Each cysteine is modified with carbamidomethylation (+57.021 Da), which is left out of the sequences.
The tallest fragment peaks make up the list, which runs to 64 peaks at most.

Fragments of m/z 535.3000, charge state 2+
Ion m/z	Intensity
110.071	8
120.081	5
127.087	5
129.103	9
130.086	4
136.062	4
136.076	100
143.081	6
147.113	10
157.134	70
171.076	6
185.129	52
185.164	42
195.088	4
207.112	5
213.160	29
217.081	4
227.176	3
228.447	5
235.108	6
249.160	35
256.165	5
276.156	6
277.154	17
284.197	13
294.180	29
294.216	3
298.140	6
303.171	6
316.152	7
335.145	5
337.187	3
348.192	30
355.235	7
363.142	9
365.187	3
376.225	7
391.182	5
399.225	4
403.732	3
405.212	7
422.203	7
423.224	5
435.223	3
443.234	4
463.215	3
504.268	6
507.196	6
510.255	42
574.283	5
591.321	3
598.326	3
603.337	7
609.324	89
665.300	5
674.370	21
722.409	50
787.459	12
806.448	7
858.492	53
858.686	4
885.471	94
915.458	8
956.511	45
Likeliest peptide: LAYIVSEFK 99%
Chemical formula: C52H80N10O14
Calculated monoisotopic mass: 1068.5855 Da
Cleavages seen: 8 of 8
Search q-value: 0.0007
Cleavage: one end was not made by the enzyme
Ion assignments: 136.076 [immonium Y], 885.471 [y7+], 609.324 [y5+], 157.134 [a2+], 185.129 [b2+], 722.409 [y6+], 956.511 [y8+], 510.255 [y4+], 185.164 [int(IV-CO)], 348.192 [b3+], 294.180 [y2+], 213.160 [int(IV)], 277.154 [y2-NH3+], 147.113 [y1+], 129.103 [y1-H2O+], 405.212 [y3-H2O+], 376.225 [int(YIV)], 316.152 [int(VSE)], 235.108 [int(AY)], 298.140 [int(VSE-H2O)], 207.112 [int(AY-CO)], 423.224 [y3+], 120.081 [immonium F], 130.086 [y1-NH3+], 217.081 [int(SE)], 463.215 [int(VSEF)]

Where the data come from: The sample derives from Rattus norvegicus. Experimental condition: material: decellularized polycaprolactone fiber reinforced biotube. Digestion enzyme: trypsin. Mass spectrometer: Orbitrap Fusion. Fragmentation method: HCD.